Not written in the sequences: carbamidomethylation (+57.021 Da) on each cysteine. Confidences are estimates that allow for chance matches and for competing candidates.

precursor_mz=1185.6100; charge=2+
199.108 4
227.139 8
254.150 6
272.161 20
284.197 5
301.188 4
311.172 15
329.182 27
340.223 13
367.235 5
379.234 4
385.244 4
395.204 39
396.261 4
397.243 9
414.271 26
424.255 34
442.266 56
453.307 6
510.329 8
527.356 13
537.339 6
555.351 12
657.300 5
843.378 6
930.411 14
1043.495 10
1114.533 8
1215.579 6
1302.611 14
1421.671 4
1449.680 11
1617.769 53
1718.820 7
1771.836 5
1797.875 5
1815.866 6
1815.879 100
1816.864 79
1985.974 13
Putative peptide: SALLGIPTPAFSTALSWFDGYR
Match confidence: 0.99
Elemental formula: C112H164N26O31; Calculated mass: 2369.2056 Da; Matched intensity: 58%; Backbone bonds with an ion: 15 of 21; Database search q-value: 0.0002; Measured neutral mass: 2369.205 Da; Stretches of unproven order: S1-L3, P9-A10, F18-D19, G20-R22
What each peak is:
internal PT	199.108
b3-H2O	254.150
b3	272.161
internal LLG	284.197
b4-H2O	367.235
b4	385.244
y3	395.204
a5	414.271
b5-H2O	424.255
b5	442.266
a6	527.356
b6-H2O	537.339
b6	555.351
y5	657.300
y6	843.378
y7	930.411
y8	1043.495
y9	1114.533
y10	1215.579
y11	1302.611
y12	1449.680
y14	1617.769
y15	1718.820
y16-H2O	1797.875
y16	1815.866
y18	1985.974

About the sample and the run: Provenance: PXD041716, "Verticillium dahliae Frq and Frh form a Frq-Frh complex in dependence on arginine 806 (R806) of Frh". Source species: Verticillium dahliae JR2. Recorded for this sample: strain: JR2; material: mycelium; medium: simulated xylem medium; time: 2 days; extract: GFP pull-down eluate. The protease here was trypsin. What were the spectra measured on? Q Exactive HF. Where isotope peaks gave a fragment's charge, it was converted to its singly charged m/z.